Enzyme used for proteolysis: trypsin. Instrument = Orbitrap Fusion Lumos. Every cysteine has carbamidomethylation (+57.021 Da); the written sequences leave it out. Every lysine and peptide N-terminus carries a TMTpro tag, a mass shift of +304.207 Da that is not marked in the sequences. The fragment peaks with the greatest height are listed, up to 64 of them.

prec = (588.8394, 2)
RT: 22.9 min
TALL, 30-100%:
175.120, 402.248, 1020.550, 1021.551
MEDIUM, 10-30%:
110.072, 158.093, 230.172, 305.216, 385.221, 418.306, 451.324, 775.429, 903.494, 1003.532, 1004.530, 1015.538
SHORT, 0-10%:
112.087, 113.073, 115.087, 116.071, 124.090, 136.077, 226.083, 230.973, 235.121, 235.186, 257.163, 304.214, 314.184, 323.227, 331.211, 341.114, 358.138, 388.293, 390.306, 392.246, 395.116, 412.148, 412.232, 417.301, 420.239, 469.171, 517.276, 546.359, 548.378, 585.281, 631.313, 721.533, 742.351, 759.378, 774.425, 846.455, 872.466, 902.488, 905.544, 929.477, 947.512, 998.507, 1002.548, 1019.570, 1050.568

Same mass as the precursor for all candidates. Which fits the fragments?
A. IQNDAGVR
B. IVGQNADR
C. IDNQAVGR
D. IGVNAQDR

Option A: IQNDAGVR. Count of matched b and y ions: 11 for A, 4 for B, 8 for C and 4 for D.

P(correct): 99%
What each peak is: imm. R-NH3 (112.087), y_1-NH3 (158.093), y_1 (175.120), y_2-NH3 (257.163), cleaved tag (305.216), y_3-NH3 (314.184), y_3 (331.211), internal-QND (358.138), y_4-NH3 (385.221), a_1 (390.306), y_4 (402.248), b_1 (418.306), y_5 (517.276), b_2 (546.359), y_6 (631.313), y_7-NH3 (742.351), y_7 (759.378), b_4 (775.429), b_6 (903.494), b_7 (1002.548)